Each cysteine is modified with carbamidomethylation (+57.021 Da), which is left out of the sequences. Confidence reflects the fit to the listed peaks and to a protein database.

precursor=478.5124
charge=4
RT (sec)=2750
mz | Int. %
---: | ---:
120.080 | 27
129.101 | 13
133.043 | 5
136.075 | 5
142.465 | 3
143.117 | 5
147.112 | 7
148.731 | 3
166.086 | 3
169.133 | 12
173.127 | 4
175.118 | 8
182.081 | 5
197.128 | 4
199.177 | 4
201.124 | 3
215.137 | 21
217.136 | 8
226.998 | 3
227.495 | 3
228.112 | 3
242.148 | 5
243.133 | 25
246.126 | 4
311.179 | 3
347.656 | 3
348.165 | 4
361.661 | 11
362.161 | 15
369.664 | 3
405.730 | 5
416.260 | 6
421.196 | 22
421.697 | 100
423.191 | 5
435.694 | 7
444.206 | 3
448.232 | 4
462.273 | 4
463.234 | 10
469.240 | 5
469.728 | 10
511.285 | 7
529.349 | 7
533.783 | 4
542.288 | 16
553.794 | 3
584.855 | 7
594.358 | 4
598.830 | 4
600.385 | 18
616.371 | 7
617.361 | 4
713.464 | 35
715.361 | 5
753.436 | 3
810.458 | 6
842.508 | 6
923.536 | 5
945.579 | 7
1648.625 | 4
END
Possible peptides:
  GDKPIFGICLGHQILSR: 99%
Modified residues: only the fixed ones
Monoisotopic mass: 1910.0196 Da
Mass error: +0.4 ppm
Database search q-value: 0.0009
From protein: Multifunctional protein pyr-1 (pyr-1, Q18990)
Location: 247-263
Protein's organism: Caenorhabditis elegans
Measured neutral mass: 1910.020 Da
Order not fixed by the main ion series: G1-I5, F6-G7, Q13-S16
Peak identities: y1 = 175.118, y5 = 616.371, y6 = 753.436, y7 = 810.458, y7^2 = 405.730, y8 = 923.536, y8^2 = 462.273, y9^2 = 542.288, y10^2 = 598.830, b5 = 511.285, imm. F = 120.080, imm. C(cam) = 133.043

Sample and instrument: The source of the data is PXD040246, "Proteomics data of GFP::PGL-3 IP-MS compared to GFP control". Source species: Caenorhabditis elegans. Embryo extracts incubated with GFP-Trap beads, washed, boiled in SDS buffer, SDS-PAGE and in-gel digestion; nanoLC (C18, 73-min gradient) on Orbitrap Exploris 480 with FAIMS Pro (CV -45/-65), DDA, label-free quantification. Sample conditions: material: embryos; treatment: heat stress (26 °C); extract: GFP-Trap immunoprecipitation. Enzyme: trypsin. Instrument: Orbitrap Exploris 480; fragmentation: HCD.